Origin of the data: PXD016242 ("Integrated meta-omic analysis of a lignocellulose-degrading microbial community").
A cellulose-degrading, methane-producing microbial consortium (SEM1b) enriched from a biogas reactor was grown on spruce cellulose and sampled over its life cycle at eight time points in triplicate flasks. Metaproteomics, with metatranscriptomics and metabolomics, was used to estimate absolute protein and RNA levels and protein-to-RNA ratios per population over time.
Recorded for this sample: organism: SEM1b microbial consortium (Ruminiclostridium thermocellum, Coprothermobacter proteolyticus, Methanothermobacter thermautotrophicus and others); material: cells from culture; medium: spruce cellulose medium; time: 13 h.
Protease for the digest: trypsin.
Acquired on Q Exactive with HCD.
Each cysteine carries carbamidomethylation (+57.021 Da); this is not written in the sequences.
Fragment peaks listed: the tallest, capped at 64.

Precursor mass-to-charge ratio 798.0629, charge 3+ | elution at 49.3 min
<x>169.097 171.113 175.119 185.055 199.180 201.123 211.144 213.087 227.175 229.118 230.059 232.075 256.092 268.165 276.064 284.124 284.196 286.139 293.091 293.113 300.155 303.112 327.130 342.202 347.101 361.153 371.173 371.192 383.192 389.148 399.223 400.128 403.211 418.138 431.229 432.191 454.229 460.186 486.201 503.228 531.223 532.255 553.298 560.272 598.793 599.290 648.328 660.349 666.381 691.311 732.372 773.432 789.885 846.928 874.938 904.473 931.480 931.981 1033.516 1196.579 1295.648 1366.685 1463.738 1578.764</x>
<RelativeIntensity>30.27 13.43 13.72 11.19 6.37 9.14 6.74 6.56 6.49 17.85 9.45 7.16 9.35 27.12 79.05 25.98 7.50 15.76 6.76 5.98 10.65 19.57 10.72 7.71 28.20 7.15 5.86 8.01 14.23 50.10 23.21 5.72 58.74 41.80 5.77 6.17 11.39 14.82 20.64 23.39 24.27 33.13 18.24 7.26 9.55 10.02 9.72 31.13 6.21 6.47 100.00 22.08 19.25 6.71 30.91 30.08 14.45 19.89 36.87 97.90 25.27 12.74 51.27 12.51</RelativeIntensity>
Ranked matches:
  AACDLLGLDPAVYEMLKEPMR - almost certain
Modifications: only the fixed ones
Calculated monoisotopic mass: 2391.1637 Da
Share of listed intensity explained: 81%
Bonds covered: 16 of 20
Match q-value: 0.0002
From protein: Glutamate dehydrogenase (COPRO5265_0158, B5Y6Y1)
Protein positions: 18-38
Observed mass: 2391.167 Da
Annotation: y12++ = 732.372 | int CD = 276.064 | y3 = 403.211 | y12 = 1463.738 | int CDL = 389.148 | b4 = 418.138 | y8 = 1033.516 | y4 = 532.255 | y5 = 660.349 | y15++ = 874.938 | int PA = 169.097 | y7 = 904.473 | int ACD = 347.101 | int PAV = 268.165 | int DPA = 284.124 | y10 = 1295.648 | b5 = 531.223 | a5 = 503.228 | int DLLG = 399.223 | y6 = 773.432 | y16++ iso1 = 931.981 | b3 = 303.112 | y13++ = 789.885 | int DL = 229.118 | int GLD = 286.139 | int ACDL = 460.186 | y16++ = 931.480 | int GLDP = 383.192 | y1 = 175.119 | int LG = 171.113 | y11 = 1366.685 | y13 = 1578.764 | y9++ iso1 = 599.290 | y10++ = 648.328 | y9++ = 598.793 | int DL-CO = 201.123 | int DLL = 342.202 | int LLG = 284.196 | int PAVYE = 560.272 | int AC = 232.075 | int DP = 213.087 | int LL = 227.175 | int PAVYEM = 691.311 | int LL-CO = 199.180 | int YE = 293.113 | int PAVY = 431.229 | b4-H2O = 400.128